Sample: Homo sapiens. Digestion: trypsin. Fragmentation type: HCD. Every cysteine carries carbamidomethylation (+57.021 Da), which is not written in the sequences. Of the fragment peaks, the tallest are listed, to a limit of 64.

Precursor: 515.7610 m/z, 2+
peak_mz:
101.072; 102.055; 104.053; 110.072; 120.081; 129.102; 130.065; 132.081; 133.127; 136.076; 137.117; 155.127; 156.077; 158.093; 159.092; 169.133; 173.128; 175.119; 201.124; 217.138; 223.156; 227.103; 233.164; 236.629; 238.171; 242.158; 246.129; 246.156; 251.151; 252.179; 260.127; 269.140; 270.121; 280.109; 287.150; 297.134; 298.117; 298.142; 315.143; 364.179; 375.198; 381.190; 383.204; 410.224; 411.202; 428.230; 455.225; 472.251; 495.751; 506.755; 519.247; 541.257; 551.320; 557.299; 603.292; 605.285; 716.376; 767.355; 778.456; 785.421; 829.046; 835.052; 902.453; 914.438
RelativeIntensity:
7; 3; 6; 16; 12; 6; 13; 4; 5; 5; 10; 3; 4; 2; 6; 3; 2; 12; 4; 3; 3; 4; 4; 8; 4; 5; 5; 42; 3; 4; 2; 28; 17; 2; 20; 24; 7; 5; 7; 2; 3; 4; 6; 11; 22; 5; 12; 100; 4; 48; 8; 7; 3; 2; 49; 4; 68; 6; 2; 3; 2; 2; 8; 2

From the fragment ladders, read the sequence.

Precursor m/z = 515.7610, charge = 2+, neutral mass = 1029.507 Da.

Here is the y series, read from the C-terminus and starting from water plus a proton (19.018):
y1 175.119: +156.101 = R
y2 246.156: +71.037 = A
y3 375.198: +129.042 = E
y4 472.251: +97.053 = P
y5 603.292: +131.041 = M
y6 716.376: +113.084 = L/I
y7 902.453: +186.077 = W
Between the last y ion and the whole peptide (MH+): 128.06 = Q

b series, reading in from the N-terminus, initial value a proton (1.007):
b2 315.143: +314.136 = possibly Q + W (order not shown)
b3 428.230: +113.087 = L/I

The match is QWLMPEAR (calculated mass 1029.507 Da). Note that the steps do not separate L from I.

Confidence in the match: high
Peak labels: 175.119: y1, 246.156: y2, 375.198: y3, 472.251: y4, 236.629: y4^2+, 603.292: y5, 716.376: y6, 902.453: y7, 315.143: b2, 428.230: b3, 158.093: y1-NH3, 455.225: y4-NH3, 297.134: b2-H2O, 298.117: b2-NH3, 411.202: b3-NH3, 541.257: b4-H2O, 767.355: b6-H2O, 101.072: a1, 287.150: a2, 506.755: precursor-H2O^2+, 227.103: int. PE, 298.142: int. PEA, 102.055: imm E, 104.053: imm M, 159.092: imm W